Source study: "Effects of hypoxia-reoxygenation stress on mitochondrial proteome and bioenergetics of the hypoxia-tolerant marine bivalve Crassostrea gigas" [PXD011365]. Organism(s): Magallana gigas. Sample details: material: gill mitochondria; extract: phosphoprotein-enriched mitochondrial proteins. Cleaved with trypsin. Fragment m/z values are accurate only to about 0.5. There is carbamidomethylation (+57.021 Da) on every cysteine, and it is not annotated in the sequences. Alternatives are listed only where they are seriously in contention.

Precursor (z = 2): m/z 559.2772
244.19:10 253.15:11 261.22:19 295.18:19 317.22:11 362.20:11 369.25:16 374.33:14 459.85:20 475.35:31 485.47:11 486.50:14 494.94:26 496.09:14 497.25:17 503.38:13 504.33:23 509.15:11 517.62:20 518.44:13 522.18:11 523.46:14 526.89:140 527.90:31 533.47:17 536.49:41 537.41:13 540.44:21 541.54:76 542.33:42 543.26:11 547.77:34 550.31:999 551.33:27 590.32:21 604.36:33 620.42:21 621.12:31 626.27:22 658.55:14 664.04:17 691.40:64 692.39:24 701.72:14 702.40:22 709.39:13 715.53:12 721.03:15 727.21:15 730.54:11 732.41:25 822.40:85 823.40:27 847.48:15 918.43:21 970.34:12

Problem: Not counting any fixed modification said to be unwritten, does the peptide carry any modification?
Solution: None.

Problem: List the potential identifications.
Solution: QAADQETLNK
Confidence: secure, 99%

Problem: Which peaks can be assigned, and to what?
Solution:
mz,ion
459.85,y8^2+
475.35,y4
550.31,prec-H2O^2+
604.36,y5
626.27,b6-NH3
732.41,y6
918.43,y8